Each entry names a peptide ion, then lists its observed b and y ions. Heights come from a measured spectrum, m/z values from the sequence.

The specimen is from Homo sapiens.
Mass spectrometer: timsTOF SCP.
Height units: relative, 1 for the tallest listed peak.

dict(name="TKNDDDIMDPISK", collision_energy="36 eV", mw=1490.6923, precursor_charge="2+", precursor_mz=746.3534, peaks=[(234.145, 0.73, "y2"), (444.282, 0.73, "y4"), (574.247, 0.67, "b5"), (689.274, 1.00, "b6"), (802.358, 0.89, "b7"), (918.460, 0.97, "y8"), (1033.487, 0.86, "y9"), (1048.425, 0.24, "b9"), (1262.557, 0.58, "y11")])

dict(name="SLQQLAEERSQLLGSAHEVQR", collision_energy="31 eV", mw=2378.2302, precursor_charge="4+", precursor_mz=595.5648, peaks=[(329.182, 0.42, "b3"), (370.196, 1.00, "y6^2"), (531.289, 0.46, "y4"), (555.307, 0.52, "y10^2"), (668.347, 0.85, "y5"), (739.385, 0.28, "y6")])

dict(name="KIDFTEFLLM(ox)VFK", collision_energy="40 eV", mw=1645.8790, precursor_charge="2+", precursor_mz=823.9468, peaks=[(357.213, 0.55, "b3"), (393.250, 0.91, "y3"), (540.285, 1.00, "y4"), (605.329, 0.94, "b5"), (653.369, 0.98, "y5"), (734.372, 0.54, "b6"), (994.524, 0.76, "b8"), (1107.609, 0.23, "b9"), (1143.612, 0.48, "y9")])

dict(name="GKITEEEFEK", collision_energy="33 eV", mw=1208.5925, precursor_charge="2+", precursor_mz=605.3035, peaks=[(276.155, 0.73, "y2"), (299.208, 0.53, "b3"), (400.255, 0.32, "b4"), (423.224, 0.42, "y3"), (529.298, 0.35, "b5"), (552.266, 0.59, "y4"), (658.341, 0.39, "b6"), (681.309, 0.71, "y5"), (787.383, 0.27, "b7"), (810.352, 0.28, "y6"), (911.399, 1.00, "y7"), (934.452, 0.44, "b8"), (1024.483, 0.58, "y8"), (1063.494, 0.25, "b9")])

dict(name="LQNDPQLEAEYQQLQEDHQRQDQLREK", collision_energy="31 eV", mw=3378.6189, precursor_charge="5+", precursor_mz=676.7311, peaks=[(471.220, 0.69, "b4"), (568.273, 0.49, "b5"), (600.826, 1.00, "y9^2"), (669.355, 0.92, "y10^2"), (696.331, 0.87, "b6"), (791.390, 0.96, "y12^2"), (809.415, 0.69, "b7"), (855.419, 0.75, "y13^2"), (911.961, 0.56, "y14^2"), (938.458, 0.47, "b8")])

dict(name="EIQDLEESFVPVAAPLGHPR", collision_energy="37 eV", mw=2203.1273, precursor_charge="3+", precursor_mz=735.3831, peaks=[(243.134, 0.51, "b2"), (272.172, 0.55, "y2"), (338.698, 0.74, "y6^2"), (371.193, 0.81, "b3"), (374.217, 0.69, "y7^2"), (409.735, 1.00, "y8^2"), (459.269, 0.58, "y9^2"), (466.252, 0.30, "y4"), (486.219, 0.34, "b4"), (507.796, 0.55, "y10^2"), (557.330, 0.50, "y11^2"), (579.336, 0.39, "y5"), (599.304, 0.48, "b5"), (630.864, 0.35, "y12^2"), (676.389, 0.68, "y6"), (728.346, 0.38, "b6"), (747.426, 0.43, "y7"), (818.463, 0.51, "y8"), (857.389, 0.74, "b7"), (917.478, 0.35, "y17^2"), (917.532, 0.18, "y9"), (944.421, 0.27, "b8"), (1014.584, 0.55, "y10"), (1091.489, 0.20, "b9")])

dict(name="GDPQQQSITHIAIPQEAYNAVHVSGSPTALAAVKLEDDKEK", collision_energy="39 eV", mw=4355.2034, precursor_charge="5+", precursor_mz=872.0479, peaks=[(270.108, 0.05, "b3"), (398.167, 0.56, "b4"), (404.250, 0.34, "y3"), (502.767, 0.53, "y8^2"), (519.277, 0.48, "y4"), (526.226, 0.40, "b5"), (546.757, 0.67, "b10^2"), (587.819, 0.58, "y10^2"), (603.299, 1.00, "b11^2"), (623.338, 0.38, "y11^2"), (638.818, 0.75, "b12^2"), (654.284, 0.42, "b6"), (679.880, 0.59, "y12^2"), (695.360, 0.71, "b13^2"), (743.886, 0.74, "b14^2"), (763.347, 0.32, "y6"), (872.437, 0.39, "b16^2"), (876.431, 0.36, "y7"), (929.991, 0.47, "y18^2"), (1004.526, 0.30, "y8"), (1048.055, 0.68, "y20^2"), (1092.507, 0.05, "b10"), (1103.594, 0.36, "y9"), (1131.561, 0.18, "b21^2"), (1276.628, 0.05, "b12"), (1307.180, 0.43, "y25^2"), (1389.712, 0.44, "b13")])

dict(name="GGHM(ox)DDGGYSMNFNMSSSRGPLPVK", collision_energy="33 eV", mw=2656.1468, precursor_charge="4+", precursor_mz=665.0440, peaks=[(343.234, 0.80, "y3"), (399.145, 0.41, "b4"), (453.656, 0.77, "b9^2"), (470.782, 0.40, "y9^2"), (514.171, 0.75, "b5"), (514.298, 0.83, "y10^2"), (579.819, 0.84, "y11^2"), (619.714, 0.92, "b12^2"), (629.198, 1.00, "b6"), (636.840, 0.77, "y12^2"), (686.220, 0.46, "b7"), (710.374, 0.66, "y13^2"), (743.241, 0.80, "b8"), (767.396, 0.53, "y14^2"), (832.916, 0.55, "y15^2"), (876.432, 0.88, "y16^2"), (906.305, 0.27, "b9"), (986.474, 0.20, "y18^2"), (993.337, 0.77, "b10")])

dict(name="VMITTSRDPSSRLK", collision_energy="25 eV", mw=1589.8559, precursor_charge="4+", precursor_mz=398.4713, peaks=[(344.211, 1.00, "y6^2"), (573.815, 0.86, "y10^2"), (590.362, 0.50, "y5"), (624.339, 0.81, "y11^2"), (680.881, 0.84, "y12^2"), (687.415, 0.62, "y6"), (802.442, 0.43, "y7")])

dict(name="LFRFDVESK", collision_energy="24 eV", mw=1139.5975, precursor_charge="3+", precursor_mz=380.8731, peaks=[(234.145, 0.66, "y2"), (363.187, 0.53, "y3"), (417.261, 0.53, "b3"), (440.730, 0.83, "y7^2"), (462.256, 0.54, "y4"), (514.264, 0.59, "y8^2"), (679.356, 0.52, "b5"), (724.351, 1.00, "y6")])

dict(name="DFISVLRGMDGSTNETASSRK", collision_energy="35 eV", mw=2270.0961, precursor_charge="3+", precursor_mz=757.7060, peaks=[(263.103, 0.64, "b2"), (376.187, 0.40, "b3"), (390.246, 0.45, "y3"), (463.219, 0.55, "b4"), (477.278, 0.57, "y4"), (497.252, 0.98, "y9^2"), (548.315, 0.34, "y5"), (562.287, 0.49, "b5"), (569.278, 0.66, "y11^2"), (626.792, 1.00, "y12^2"), (649.363, 0.44, "y6"), (675.371, 0.63, "b6"), (747.356, 0.42, "b14^2"), (831.472, 0.36, "b7"), (855.415, 0.71, "y16^2"), (892.448, 0.50, "y8"), (904.950, 0.74, "y17^2"), (948.466, 0.15, "y18^2"), (993.496, 0.44, "y9"), (1005.008, 0.55, "y19^2"), (1278.615, 0.93, "b12")])

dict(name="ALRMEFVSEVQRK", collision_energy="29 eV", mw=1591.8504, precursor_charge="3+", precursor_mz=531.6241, peaks=[(301.160, 0.26, "b5^2"), (373.711, 1.00, "y6^2"), (374.694, 0.51, "b6^2"), (423.246, 0.25, "y7^2"), (431.272, 0.08, "y3"), (467.744, 0.44, "b8^2"), (496.780, 0.24, "y8^2"), (530.341, 0.34, "y4"), (532.266, 0.09, "b9^2"), (601.313, 0.24, "b5"), (659.383, 0.45, "y5"), (746.416, 0.57, "y6"), (748.381, 0.62, "b6"), (845.484, 0.21, "y7"), (847.449, 0.26, "b7"), (1063.524, 0.23, "b9")])

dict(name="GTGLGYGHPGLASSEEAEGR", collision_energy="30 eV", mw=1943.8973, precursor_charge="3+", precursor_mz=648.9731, peaks=[(232.140, 0.60, "y2"), (329.182, 0.60, "b4"), (361.183, 0.36, "y3"), (386.203, 0.17, "b5"), (432.220, 0.59, "y4"), (549.267, 0.49, "b6"), (561.263, 0.75, "y5"), (601.786, 0.56, "y12^2"), (690.305, 0.75, "y6"), (698.826, 0.67, "y14^2"), (780.358, 0.33, "y15^2"), (808.869, 1.00, "y16^2"), (840.400, 0.40, "b9"), (864.369, 0.58, "y8"), (865.411, 0.71, "y17^2"), (893.921, 0.55, "y18^2"), (897.421, 0.57, "b10"), (935.406, 0.14, "y9"), (1081.542, 0.30, "b12"), (1105.512, 0.36, "y11")])

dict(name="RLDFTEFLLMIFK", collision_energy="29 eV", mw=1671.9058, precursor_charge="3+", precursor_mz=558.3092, peaks=[(385.219, 0.45, "b3"), (532.288, 1.00, "b4"), (538.306, 0.51, "y4"), (651.390, 0.47, "y5"), (764.474, 0.55, "y6"), (909.446, 0.42, "b7"), (911.542, 0.67, "y7"), (1040.585, 0.64, "y8")])